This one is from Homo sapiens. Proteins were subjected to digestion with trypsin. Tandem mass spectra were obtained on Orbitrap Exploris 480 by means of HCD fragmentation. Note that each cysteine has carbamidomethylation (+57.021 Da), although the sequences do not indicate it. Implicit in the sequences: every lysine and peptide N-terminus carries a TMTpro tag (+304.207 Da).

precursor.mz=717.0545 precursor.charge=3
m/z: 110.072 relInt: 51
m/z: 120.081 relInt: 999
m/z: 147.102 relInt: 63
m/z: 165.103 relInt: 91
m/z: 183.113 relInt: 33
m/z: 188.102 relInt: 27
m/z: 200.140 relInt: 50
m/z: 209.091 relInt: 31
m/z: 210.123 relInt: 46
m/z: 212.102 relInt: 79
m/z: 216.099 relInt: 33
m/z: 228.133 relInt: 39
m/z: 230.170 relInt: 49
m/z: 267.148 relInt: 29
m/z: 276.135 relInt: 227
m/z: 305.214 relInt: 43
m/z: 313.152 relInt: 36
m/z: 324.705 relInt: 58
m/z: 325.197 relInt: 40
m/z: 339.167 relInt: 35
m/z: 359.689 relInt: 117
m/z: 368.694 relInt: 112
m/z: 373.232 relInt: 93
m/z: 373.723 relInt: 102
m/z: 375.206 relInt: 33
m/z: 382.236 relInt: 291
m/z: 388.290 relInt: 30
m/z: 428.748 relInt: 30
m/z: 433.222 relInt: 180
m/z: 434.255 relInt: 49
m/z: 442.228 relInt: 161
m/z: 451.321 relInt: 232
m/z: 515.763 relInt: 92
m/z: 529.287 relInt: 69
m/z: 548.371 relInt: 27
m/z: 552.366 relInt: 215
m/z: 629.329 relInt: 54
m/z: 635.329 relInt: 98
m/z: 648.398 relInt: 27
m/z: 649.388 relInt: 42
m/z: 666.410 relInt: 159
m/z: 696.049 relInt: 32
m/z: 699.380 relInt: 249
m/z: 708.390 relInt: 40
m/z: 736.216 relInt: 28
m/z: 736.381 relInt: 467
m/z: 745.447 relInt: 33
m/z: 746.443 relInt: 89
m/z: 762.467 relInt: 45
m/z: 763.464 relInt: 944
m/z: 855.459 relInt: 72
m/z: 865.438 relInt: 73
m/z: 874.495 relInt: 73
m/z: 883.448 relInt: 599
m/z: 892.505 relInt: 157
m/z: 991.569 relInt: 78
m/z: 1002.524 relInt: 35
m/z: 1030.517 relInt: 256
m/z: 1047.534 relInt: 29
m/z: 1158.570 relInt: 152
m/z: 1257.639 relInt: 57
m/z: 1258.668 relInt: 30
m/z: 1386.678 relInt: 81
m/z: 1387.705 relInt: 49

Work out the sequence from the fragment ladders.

Precursor m/z 717.0545, charge 3+, neutral mass 2148.142 Da.

y ions, from the C-terminus, starting at water plus a proton (19.018):
y1 451.321: +432.303 = K(+304.21)
y2 552.366: +101.045 = T
y3 666.410: +114.044 = N
y4 763.464: +97.054 = P
y5 892.505: +129.041 = E
y6 991.569: +99.064 = V
Spacing between the final y ion and MH+: 1157.58 = residues left unassigned

b ions read from the N-terminal end; the starting point is a proton (1.007):
b1 434.255: +433.248 = E with the terminal +304.21
b3 635.329: +201.074 = a mass that would fit N + S
b4 736.381: +101.052 = T
b5 883.448: +147.067 = F
b6 1030.517: +147.069 = F
b7 1158.570: +128.053 = Q
b8 1257.639: +99.069 = V
b9 1386.678: +129.039 = E

Reading, N- to C-terminus: E[201.074 Da]TFFQVEPNTK (unresolved stretches are given as masses).

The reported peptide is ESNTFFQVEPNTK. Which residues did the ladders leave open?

SN weighs 201.075, for the gap of 201.074.
Whole peptide: calculated 2148.135 Da, measured 2148.142.

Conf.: almost certain
Fragment annotation:
- 451.321: y1
- 552.366: y2
- 666.410: y3
- 763.464: y4
- 382.236: y4^2
- 892.505: y5
- 991.569: y6
- 434.255: b1
- 635.329: b3
- 736.381: b4
- 883.448: b5
- 1030.517: b6
- 1158.570: b7
- 1257.639: b8
- 1386.678: b9
- 648.398: y3-18
- 649.388: y3-17
- 324.705: y3-18^2
- 325.197: y3-17^2
- 745.447: y4-18
- 746.443: y4-17
- 373.232: y4-18^2
- 373.723: y4-17^2
- 874.495: y5-18
- 865.438: b5-18
- 708.390: a4
- 855.459: a5
- 1002.524: a6
- 188.102: int. NT-28
- 200.140: int. QV-28
- 212.102: int. PN
- 216.099: int. NT
- 228.133: int. QV
- 276.135: int. FQ
- 313.152: int. PNT
- 375.206: int. FQV
- 120.081: imm. F
- 305.214: tag ion